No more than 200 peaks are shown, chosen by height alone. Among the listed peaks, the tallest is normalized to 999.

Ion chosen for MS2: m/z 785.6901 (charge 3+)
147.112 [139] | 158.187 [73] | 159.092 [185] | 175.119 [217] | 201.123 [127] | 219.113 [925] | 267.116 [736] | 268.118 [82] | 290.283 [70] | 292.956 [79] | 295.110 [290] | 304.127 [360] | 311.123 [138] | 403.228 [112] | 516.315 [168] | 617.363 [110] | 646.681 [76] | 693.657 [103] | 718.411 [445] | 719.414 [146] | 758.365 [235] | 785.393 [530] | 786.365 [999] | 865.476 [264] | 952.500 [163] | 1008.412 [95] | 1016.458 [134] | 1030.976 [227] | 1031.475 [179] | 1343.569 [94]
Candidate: YMYDNRESQDTSFTTLVER (90%)
Measured neutral mass: 2354.048 Da
Ion assignments: 175.119 y1, 267.116 a2, 268.118 a2 M+1, 295.110 b2, 403.228 y3, 516.315 y4, 617.363 y5, 718.411 y6, 719.414 y6 M+1, 865.476 y7, 952.500 y8, 1030.976 y17(2+), 1031.475 y17(2+) M+1

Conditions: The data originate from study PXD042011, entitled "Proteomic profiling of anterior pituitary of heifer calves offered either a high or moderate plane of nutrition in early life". Organism(s): Bos taurus. The study asks how an enhanced plane of nutrition in early life affects the anterior pituitary proteome of heifer calves. Calves were fed a high or moderate plane of nutrition from 3 to 21 weeks of age. Anterior pituitary tissue was then harvested for label-free proteomics. Digestion: trypsin. MS/MS on Q Exactive HF, fragmentation by HCD.